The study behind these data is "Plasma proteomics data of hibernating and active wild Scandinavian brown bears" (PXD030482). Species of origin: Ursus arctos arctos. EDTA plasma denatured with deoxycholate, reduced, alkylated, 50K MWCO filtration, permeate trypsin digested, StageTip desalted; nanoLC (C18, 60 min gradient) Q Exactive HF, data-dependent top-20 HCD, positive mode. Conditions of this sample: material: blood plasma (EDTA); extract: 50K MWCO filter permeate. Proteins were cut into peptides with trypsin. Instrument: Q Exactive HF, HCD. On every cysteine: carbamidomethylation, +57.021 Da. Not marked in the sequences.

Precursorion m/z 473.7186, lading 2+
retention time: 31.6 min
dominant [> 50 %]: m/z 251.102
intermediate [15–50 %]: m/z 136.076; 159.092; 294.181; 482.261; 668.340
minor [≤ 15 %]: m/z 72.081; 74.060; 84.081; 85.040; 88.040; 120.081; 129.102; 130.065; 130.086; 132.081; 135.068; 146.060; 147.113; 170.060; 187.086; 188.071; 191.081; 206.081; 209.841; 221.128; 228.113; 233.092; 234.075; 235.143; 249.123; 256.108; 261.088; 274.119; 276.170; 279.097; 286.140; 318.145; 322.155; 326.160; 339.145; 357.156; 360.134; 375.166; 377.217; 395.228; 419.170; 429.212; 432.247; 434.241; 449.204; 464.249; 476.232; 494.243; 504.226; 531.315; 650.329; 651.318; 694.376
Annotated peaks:
y1 +K 147.113
y2 +F 294.181
y3 +T 395.228
y4 +S 482.261
y5 +W 668.340
b2 +DY 279.097
y1-H2O 129.102
y1-NH3 130.086
y2-H2O 276.170
y3-H2O 377.217
y4-H2O 464.249
y5-H2O 650.329
y5-NH3 651.318
y5-NH3++ 326.160
b2-H2O 261.088
a1 88.040
a2 251.102
int(TF-CO) 221.128
int(TF) 249.123
int(WS-H2O) 256.108
int(WS) 274.119
int(WST-H2O) 357.156
int(WST) 375.166
immonium T 74.060
immonium K-NH3 84.081
immonium F 120.081
immonium Y 136.076
immonium W 159.092
Call: DYWSTFK
Confidence in the match: 99%
Molecular formula: C46H59N9O13 | Monoisotopic mass: 945.4232 Da | Precursor error: -0.6 ppm | Matched intensity: 81% | Bond coverage: 5 of 6 | Source protein: Apolipoprotein C-III (APOC3, A0A452S109) | Precursor neutral mass: 945.423 Da